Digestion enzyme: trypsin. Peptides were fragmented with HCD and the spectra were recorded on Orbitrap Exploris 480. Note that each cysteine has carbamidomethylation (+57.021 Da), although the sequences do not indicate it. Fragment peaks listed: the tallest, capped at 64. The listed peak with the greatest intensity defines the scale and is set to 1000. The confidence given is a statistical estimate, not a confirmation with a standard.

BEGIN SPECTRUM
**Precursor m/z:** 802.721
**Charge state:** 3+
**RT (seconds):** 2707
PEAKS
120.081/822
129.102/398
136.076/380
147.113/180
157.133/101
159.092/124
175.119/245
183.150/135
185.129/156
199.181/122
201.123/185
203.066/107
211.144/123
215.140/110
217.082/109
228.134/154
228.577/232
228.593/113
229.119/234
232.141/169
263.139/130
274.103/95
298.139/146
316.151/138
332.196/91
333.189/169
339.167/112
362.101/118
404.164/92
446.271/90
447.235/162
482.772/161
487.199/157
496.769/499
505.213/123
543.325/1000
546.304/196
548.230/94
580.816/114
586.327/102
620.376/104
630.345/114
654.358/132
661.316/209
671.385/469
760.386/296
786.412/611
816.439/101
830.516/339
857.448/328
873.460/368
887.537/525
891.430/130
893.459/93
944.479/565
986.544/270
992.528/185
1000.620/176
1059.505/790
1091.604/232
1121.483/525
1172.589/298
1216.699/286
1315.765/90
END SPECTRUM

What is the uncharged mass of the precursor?
The value is 2405.141 Da, the product of (m/z − 1.00728) and 3.

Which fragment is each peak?
175.119 y1 +R; 232.141 y2 +G; 333.189 y3 +T; 446.271 y4 +L; 543.325 y5 +P; 671.385 y6 +Q; 786.412 y7 +D; 857.448 y8 +A; 944.479 y9 +S; 1059.505 y10 +D; 1172.589 y11 +L; 185.129 b2 +LA; 332.196 b3 +F; 661.316 b6 +AEE; 760.386 b7 +V; 891.430 b8 +M; 1121.483 b10 +DD; 654.358 y6-NH3; 157.133 a2; 183.150 int PL-CO; 201.123 int EV-CO; 203.066 int DS; 211.144 int PL; 215.140 int LT; 229.119 int EV; 274.103 int DSA; 298.139 int LDS-H2O; 316.151 int LDS; 362.101 int MDD; 120.081 immonium F

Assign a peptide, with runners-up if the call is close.
LAFAEEVMDDILDSADQPLTGR
Probability: 0.99
Not ruled out: n/a

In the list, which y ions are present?
y1, y2, y3, y4, y5, y6, y7, y8, y9, y10 and y11.

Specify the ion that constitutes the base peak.
The signal at m/z 543.325 corresponds to y5, namely the last 5 residues (PLTGR), charge 1+.

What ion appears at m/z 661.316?
At m/z 661.316 the ion is b6, which denotes the first 6 residues (LAFAEE), charge 1+.

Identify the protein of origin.
DNA-directed RNA polymerase, mitochondrial (POLRMT, O00411), residues 861 to 882.